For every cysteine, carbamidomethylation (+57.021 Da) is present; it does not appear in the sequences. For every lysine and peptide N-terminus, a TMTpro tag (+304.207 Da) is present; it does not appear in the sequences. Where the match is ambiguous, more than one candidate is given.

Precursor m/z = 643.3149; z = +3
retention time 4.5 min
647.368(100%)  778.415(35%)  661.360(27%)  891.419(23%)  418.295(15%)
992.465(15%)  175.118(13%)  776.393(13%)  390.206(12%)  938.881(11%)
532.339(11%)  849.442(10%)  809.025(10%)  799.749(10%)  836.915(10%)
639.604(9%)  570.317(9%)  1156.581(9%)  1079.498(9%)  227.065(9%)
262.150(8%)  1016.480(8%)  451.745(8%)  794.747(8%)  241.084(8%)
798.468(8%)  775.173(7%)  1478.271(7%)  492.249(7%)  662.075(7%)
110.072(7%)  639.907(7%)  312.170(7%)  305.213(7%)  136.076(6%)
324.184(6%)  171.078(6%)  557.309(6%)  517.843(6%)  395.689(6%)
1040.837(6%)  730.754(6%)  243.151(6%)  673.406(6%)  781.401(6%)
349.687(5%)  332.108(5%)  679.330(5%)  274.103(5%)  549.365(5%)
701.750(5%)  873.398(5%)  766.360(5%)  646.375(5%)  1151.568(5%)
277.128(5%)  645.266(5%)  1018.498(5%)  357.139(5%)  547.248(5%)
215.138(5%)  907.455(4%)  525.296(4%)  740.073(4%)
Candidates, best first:
#1 LNDMASTDDGTLQSR, probability 99%
Mods: only the fixed ones | Bonds covered: 12 of 14 | Protein match: Ran-binding protein 3 (RANBP3, Q9H6Z4) | Location: 428-442 | Organism: Homo sapiens | Order not fixed by the main ion series: G10-L12
Fragment assignments: y1 (175.118); int. TL (215.138); y2 (262.150); int. DGT (274.103); whole tag (305.213); int. TDD (332.108); y3 (390.206); b1 (418.295); b2 (532.339); b3 (647.368); y6 (661.360); y7 (776.393); b4 (778.415); b5 (849.442); y8-H2O (873.398); y8 (891.419); y9 (992.465); y10 (1079.498)

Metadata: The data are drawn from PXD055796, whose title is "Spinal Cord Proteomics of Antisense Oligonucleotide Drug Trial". Sample organism: Homo sapiens. Sample details: run type: fraction series; material: spinal cord tissue; extract: high-pH reversed-phase peptide fraction; fraction: 49. The proteins had been digested by trypsin. Instrument: Orbitrap Astral, HCD.